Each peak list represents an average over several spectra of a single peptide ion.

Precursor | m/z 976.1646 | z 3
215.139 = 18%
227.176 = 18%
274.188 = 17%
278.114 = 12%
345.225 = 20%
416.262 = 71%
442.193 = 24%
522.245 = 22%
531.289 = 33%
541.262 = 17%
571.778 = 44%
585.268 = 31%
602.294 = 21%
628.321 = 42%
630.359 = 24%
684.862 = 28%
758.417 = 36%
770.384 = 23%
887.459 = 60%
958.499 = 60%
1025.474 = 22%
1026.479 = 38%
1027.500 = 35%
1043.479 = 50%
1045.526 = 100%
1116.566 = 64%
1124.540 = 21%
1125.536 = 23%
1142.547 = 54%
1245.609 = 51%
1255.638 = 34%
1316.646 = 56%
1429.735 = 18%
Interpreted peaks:
| m/z | ion |
|---|---|
| 1045.53 | y10 |
| 416.26 | y4 |
| 1116.57 | y11 |
| 958.50 | y9 |
| 887.46 | y8 |
| 1316.65 | y13 |
| 1142.55 | b11 |
| 1245.61 | y12 |
| 1043.48 | b10 |
| 758.42 | y7 |
| 1255.64 | b12 |
| 531.29 | y5 |
| 585.27 | b5-NH3 |
| 442.19 | int. PATGD |
| 630.36 | y6 |
| 770.38 | b7 |
| 1125.54 | b11-H2O M+1 |
| 1025.47 | b10-H2O |
| 602.29 | b5 |
| 1124.54 | b11-H2O |
| 345.23 | y3 |
| 227.18 | int. LL |
| 1429.74 | y14 |
| 541.26 | int. PATGDV |
| 274.19 | y2 |
| 278.11 | int. YN |
Rank 1: QPVYNPATGDVLLEIAEASAEQVDAAVR (0.99)
Mods: none
Formula: C127H204N34O45
Monoisotopic mass: 2925.4720 Da
Share of listed intensity explained: 81%
Bond coverage: 18 of 27
Residues whose order the peaks leave open: Q1-N5, P6-A7, T8-D10, L13-E14, V27-R28

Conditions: Source species: Escherichia coli. Note that fragmentation was by HCD.